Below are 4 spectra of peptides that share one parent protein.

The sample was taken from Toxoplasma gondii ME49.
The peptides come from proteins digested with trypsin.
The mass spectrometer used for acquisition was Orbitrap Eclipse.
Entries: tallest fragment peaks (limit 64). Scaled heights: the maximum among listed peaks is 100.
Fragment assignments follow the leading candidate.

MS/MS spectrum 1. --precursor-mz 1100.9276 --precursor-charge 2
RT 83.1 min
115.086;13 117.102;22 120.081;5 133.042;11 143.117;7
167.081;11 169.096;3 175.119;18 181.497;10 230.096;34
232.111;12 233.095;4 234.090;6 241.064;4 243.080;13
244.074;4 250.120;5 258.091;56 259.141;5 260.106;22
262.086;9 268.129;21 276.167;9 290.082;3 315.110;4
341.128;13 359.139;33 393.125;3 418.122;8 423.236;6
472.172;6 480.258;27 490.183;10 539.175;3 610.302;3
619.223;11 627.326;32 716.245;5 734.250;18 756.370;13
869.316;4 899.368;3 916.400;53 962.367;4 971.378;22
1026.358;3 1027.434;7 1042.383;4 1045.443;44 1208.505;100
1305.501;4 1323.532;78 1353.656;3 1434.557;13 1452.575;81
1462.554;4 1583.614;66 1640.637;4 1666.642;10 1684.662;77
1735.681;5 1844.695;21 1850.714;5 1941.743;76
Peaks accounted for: 120.081 is imm(F); 133.042 is imm(C(cam)); 175.119 is y1; 230.096 is int(C(cam)P-CO); 232.111 is a2; 233.095 is int(TM); 234.090 is int(C(cam)T-CO); 244.074 is int(C(cam)T-H2O); 258.091 is int(C(cam)P); 259.141 is y2-NH3; 260.106 is b2; 262.086 is int(C(cam)T); 276.167 is y2; 290.082 is int(EC(cam)); 341.128 is int(PC(cam)T-H2O); 359.139 is int(PC(cam)T); 393.125 is int(C(cam)TM); 418.122 is int(C(cam)PC(cam)); 423.236 is y3; 480.258 is y4; 490.183 is int(PC(cam)TM); 610.302 is y5-NH3; 619.223 is int(PC(cam)TME); 627.326 is y5; 734.250 is int(PC(cam)TMED); 756.370 is y6; 899.368 is y7-NH3; 916.400 is y7; 962.367 is y15-H2O 2+; 971.378 is y15 2+; 1027.434 is y8-H2O; 1042.383 is y16-H2O 2+; 1045.443 is y8; 1208.505 is y9; 1323.532 is y10; 1434.557 is y11-H2O; 1452.575 is y11; 1583.614 is y12; 1666.642 is y13-H2O; 1684.662 is y13; 1844.695 is y14; 1941.743 is y15
Shortlist:
  VC(cam)PC(cam)TMEDYEC(cam)EFGFTR - 99%

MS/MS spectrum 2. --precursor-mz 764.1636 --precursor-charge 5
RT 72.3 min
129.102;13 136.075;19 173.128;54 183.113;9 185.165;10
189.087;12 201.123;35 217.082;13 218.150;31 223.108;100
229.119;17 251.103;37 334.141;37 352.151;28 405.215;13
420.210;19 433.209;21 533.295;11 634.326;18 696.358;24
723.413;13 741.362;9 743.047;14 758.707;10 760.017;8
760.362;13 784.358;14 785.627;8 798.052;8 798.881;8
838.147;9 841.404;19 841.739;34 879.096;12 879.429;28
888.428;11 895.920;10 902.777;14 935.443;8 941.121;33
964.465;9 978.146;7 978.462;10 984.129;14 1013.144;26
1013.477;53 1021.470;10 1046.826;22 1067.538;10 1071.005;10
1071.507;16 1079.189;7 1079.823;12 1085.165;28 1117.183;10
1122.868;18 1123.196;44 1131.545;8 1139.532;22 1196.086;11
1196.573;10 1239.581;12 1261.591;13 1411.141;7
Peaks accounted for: 129.102 is y1-H2O; 136.075 is imm(Y); 189.087 is int(TS); 201.123 is y2-NH3; 217.082 is int(DT); 218.150 is y2; 223.108 is a2; 229.119 is int(LD); 251.103 is b2; 334.141 is b3-H2O; 352.151 is b3; 420.210 is y4; 433.209 is b4-H2O; 533.295 is y5; 696.358 is y6; 741.362 is y14 2+; 760.017 is y21 3+; 798.881 is y15 2+; 841.404 is y23 3+; 841.739 is y23 3+ isotope; 879.429 is b16-H2O 2+; 888.428 is b16 2+; 895.920 is y17 2+; 902.777 is y25 3+; 941.121 is y26 3+; 984.129 is y27 3+; 1013.144 is y28 3+; 1013.477 is y28 3+ isotope; 1021.470 is y19 2+; 1046.826 is y29 3+; 1067.538 is y10; 1071.005 is y20 2+; 1071.507 is y20 2+ isotope; 1085.165 is y30 3+; 1122.868 is y31 3+; 1123.196 is y31 3+ isotope; 1139.532 is y21 2+; 1196.086 is y22 2+; 1239.581 is y12; 1261.591 is y23 2+
Shortlist:
  SYTVLDTSEDAIMLHVNHGHDNKGDTGNVYISDAK - 99%

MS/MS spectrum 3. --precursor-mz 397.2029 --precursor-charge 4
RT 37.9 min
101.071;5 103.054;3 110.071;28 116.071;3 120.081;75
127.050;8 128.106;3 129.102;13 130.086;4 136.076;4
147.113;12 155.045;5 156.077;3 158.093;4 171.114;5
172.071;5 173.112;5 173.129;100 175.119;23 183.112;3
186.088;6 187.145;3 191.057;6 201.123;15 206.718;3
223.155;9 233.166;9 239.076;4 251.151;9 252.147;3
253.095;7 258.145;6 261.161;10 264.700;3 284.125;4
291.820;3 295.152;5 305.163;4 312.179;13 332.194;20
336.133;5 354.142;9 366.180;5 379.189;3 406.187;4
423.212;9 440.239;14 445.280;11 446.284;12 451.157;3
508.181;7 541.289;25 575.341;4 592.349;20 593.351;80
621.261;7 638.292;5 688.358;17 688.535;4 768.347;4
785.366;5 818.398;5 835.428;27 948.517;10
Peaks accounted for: 101.071 is imm(Q); 110.071 is imm(H); 120.081 is imm(F); 158.093 is y1-NH3; 171.114 is b2; 175.119 is y1; 295.152 is y2-NH3; 312.179 is y2; 336.133 is int(TDH-H2O); 354.142 is int(TDH); 366.180 is int(DHI); 423.212 is y3-NH3; 440.239 is y3; 541.289 is y4; 621.261 is b6-NH3; 638.292 is b6; 688.358 is y5; 818.398 is y6-NH3; 835.428 is y6; 948.517 is y7
Shortlist:
  LGNTDHIFFTQHR - 99%

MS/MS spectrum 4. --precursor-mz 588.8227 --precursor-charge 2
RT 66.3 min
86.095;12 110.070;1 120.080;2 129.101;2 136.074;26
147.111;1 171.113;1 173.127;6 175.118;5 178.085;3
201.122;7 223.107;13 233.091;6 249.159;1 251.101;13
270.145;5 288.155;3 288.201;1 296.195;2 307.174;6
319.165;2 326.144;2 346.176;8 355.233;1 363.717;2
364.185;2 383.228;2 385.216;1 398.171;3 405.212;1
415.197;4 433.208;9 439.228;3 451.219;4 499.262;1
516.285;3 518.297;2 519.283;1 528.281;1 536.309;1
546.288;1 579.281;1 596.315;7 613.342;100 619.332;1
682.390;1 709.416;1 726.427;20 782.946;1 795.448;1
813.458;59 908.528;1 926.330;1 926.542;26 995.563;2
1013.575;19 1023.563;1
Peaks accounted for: 86.095 is imm(L/I); 136.074 is imm(Y); 173.127 is int(SL-CO); 175.118 is y1; 201.122 is int(SL); 223.107 is a2; 233.091 is b2-H2O; 251.101 is b2; 270.145 is int(SLS-H2O); 288.155 is int(SLS); 288.201 is y2; 307.174 is y5 2+; 326.144 is int(PNN); 346.176 is b3-H2O; 363.717 is y6 2+; 364.185 is b3; 385.216 is y3-NH3; 433.208 is b4-H2O; 439.228 is int(LPNN); 451.219 is b4; 499.262 is y4-NH3; 516.285 is y4; 546.288 is b5-H2O; 596.315 is y5-NH3; 613.342 is y5; 726.427 is y6; 795.448 is y7-H2O; 813.458 is y7; 908.528 is y8-H2O; 926.542 is y8; 995.563 is y9-H2O; 1013.575 is y9
Shortlist:
  YSLSLPNNIR - 99%

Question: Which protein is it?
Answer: Sortilin, putative (TGME49_290160, S8F3E1).

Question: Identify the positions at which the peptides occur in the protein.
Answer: LGNTDHIFFTQHR (303-315), SYTVLDTSEDAIMLHVNHGHDNKGDTGNVYISDAK (398-432), YSLSLPNNIR (436-445), VCPCTMEDYECEFGFTR (762-778).

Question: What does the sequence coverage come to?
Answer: The covered part amounts to 75 of 1033 residues (7%).